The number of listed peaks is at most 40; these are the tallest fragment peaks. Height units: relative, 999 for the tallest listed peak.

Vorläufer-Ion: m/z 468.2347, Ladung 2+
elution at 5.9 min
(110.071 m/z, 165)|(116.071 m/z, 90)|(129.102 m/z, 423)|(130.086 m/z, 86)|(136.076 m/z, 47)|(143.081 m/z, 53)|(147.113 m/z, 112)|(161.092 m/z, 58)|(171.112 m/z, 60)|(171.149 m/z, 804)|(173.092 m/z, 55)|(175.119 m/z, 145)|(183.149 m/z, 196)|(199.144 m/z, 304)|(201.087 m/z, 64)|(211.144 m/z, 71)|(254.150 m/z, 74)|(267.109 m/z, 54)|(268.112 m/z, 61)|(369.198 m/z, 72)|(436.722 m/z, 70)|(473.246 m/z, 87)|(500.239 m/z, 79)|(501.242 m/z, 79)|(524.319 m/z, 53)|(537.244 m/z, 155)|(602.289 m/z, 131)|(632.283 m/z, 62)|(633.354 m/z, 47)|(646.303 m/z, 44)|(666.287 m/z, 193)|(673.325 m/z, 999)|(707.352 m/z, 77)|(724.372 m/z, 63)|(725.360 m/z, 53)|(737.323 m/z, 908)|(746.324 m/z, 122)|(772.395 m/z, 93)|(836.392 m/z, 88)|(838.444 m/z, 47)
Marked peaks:
171.112: internal VA
171.149: a2
173.092: internal AE-CO
175.119: y1
199.144: b2
201.087: internal AE
473.246: y4-CH4SO
537.244: y4
602.289: y5-CH4SO
666.287: y5
673.325: y6-CH4SO
737.323: y6
772.395: y7-CH4SO
836.392: y7
Sequence: VVAEQM[Oxidation]SR (0.99)
Mods: oxidation on M6
Chemical formula: C37H66N12O14S
Monoisotopic mass: 934.4542 Da
Precursor mass error: +0.7 ppm
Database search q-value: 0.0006
From protein: Microtubule-actin cross-linking factor 1, isoforms 1/2/3/4/5 (MACF1, Q9UPN3)
Position in protein: 1226-1233
Protein's organism: Homo sapiens

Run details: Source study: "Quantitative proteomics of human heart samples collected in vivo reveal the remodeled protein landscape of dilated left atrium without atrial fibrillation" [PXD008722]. The analysed material came from Homo sapiens. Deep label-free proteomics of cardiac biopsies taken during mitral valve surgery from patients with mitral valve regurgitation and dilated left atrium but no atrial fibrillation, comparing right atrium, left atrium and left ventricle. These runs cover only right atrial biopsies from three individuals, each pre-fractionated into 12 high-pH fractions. Recorded for this sample: material: right atrium biopsy; clinical group: mitral valve regurgitation; fraction: 7. Protease: trypsin. Data were collected with HCD fragmentation on Q Exactive.